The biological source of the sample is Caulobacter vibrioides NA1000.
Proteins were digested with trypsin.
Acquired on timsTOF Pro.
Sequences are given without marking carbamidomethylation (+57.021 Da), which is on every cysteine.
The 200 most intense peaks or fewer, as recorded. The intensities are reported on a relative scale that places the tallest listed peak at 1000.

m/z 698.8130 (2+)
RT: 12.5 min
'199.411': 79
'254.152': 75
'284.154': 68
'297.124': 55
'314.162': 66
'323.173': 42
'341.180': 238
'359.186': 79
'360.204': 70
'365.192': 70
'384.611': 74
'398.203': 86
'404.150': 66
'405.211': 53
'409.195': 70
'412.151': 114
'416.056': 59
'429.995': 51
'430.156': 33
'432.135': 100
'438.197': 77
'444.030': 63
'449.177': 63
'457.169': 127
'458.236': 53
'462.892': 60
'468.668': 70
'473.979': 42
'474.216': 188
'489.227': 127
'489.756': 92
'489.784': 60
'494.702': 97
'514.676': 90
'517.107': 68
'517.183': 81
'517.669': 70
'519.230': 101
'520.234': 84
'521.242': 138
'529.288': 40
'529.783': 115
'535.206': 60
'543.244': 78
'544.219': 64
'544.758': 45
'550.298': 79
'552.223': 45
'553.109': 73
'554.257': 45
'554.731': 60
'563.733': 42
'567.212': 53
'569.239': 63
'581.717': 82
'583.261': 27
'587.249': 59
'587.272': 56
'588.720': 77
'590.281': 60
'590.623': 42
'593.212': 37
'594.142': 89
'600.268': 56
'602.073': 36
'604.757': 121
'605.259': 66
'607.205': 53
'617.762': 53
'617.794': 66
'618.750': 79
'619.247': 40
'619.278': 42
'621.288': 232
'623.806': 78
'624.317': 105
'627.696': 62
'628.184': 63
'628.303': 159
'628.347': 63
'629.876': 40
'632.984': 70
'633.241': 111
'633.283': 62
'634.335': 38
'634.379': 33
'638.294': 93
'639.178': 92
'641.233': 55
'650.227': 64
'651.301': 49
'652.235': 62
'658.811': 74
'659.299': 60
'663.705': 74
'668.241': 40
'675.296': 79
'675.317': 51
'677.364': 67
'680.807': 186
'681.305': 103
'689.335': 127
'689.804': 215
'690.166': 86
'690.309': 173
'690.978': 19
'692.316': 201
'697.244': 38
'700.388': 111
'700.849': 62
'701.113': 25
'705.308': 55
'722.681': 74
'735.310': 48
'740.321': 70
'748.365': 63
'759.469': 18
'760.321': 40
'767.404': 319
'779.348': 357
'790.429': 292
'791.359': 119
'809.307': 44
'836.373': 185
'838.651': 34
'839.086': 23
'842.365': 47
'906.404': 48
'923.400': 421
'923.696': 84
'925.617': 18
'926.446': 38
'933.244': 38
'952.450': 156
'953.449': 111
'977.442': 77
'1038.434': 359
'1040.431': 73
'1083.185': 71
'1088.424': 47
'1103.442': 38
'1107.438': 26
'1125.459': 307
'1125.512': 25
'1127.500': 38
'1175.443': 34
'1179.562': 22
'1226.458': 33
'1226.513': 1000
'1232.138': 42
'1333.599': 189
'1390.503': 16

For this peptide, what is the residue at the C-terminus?
Arginine, symbol R.

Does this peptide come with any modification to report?
No, none to report.

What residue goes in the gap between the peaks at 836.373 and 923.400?
Gap of 87.027 observed, consistent with residue mass 87.032 for serine (S).

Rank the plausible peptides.
- GITSDSGSATDETR, probability 99%

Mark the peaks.
  405.21 y3
  621.29 y5
  692.32 y6
  779.35 y7
  836.37 y8
  923.40 y9
  1038.43 y10
  1125.46 y11
  1226.51 y12
  359.19 b4
  474.22 b5
  705.31 b8
  675.30 y6-NH3
  1107.44 y11-H2O
  554.73 y11-NH3^2
  604.76 y12-H2O^2
  254.15 b3-H2O
  341.18 b4-H2O
  543.24 b6-H2O
  600.27 b7-H2O
  1103.44 b12-H2O
  689.80 p-H2O^2
  605.26 y12-H2O^2 iso1
  690.31 p-H2O^2 iso1

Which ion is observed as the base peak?
Peak at m/z 1226.513, assigned y12: the last 12 residues (TSDSGSATDETR), charge 1+.